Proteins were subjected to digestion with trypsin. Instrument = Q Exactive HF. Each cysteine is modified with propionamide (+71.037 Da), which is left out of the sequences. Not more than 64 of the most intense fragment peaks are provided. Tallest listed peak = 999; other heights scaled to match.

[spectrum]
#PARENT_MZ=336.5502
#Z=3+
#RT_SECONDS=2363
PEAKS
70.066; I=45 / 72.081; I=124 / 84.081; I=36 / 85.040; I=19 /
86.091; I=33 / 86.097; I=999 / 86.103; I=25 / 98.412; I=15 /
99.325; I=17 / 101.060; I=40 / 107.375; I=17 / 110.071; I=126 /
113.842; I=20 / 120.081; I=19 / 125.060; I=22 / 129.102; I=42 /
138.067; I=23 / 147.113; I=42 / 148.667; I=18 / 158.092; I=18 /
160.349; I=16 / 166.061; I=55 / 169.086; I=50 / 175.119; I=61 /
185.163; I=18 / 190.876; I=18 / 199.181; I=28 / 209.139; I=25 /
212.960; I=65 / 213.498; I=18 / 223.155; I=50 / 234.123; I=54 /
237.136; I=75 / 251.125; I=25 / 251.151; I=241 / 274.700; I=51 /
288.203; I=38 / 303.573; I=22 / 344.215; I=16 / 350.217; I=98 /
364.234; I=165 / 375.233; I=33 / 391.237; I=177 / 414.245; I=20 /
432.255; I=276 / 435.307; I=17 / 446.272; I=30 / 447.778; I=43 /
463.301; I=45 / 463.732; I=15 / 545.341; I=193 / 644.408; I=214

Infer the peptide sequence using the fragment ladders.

Neutral mass 1006.629 Da (precursor m/z 336.5502, 3+).

y series, reading in from the C-terminus, initial value water plus a proton (19.018):
y1 175.119: +156.101 = R
y2 288.203: +113.084 = L/I
y3 375.233: +87.030 = S
y4 432.255: +57.022 = G
y5 545.341: +113.086 = L/I
y6 644.408: +99.067 = V
From the final y ion to the whole peptide (MH+): 363.23 = unidentified residues

b ladder, starting at 1.007 for a proton, read from the N-terminus:
b? 364.234: +363.227 = unidentified residues
b? 463.301: +99.067 = V

These singly charged ions give only part of the sequence: {363.227}VLGSLR. Each L may be isoleucine.

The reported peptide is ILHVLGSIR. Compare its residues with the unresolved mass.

363.227: ILH, 363.227 by calculation
Calculated mass 1006.629 Da; observed 1006.629 Da.

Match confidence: secure, 99%
Assigned peaks: 72.081: immonium V, 86.097: immonium L/I, 110.071: immonium H, 158.092: y1-NH3, 175.119: y1, 199.181: a2, 209.139: int(HV-CO), 223.155: int(LH-CO), 237.136: int(HV), 251.151: int(LH), 288.203: y2, 350.217: int(LHV), 364.234: b3, 375.233: y3, 391.237: y7++, 414.245: y4-H2O, 432.255: y4, 435.307: a4, 447.778: y8++, 463.301: b4, 545.341: y5, 644.408: y6